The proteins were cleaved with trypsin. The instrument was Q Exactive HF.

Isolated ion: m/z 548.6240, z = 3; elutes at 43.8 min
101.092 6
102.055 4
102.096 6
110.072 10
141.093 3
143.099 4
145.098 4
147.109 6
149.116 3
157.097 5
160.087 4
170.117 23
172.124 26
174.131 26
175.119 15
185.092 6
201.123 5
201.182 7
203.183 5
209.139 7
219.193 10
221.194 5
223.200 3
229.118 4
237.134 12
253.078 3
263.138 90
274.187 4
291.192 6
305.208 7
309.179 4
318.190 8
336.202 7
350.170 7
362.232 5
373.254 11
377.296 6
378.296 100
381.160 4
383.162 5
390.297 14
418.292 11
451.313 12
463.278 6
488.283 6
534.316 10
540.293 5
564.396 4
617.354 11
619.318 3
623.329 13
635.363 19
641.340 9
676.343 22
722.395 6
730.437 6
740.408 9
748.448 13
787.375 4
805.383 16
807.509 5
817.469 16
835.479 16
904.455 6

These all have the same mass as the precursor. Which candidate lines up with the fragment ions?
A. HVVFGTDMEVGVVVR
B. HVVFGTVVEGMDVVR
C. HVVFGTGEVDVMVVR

Answer: B

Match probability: 99%
Fragment annotation:
676.343	y6
805.383	y7
175.119	y1
623.329	b6-H2O
237.134	b2
373.254	y3
110.072	imm(H)
641.340	b6
740.408	b7
318.190	b3-H2O
336.202	b3
209.139	a2
904.455	y8
488.283	y4
722.395	b7-H2O
540.293	b5
787.375	y7-H2O
102.055	imm(E)
274.187	y2
619.318	y5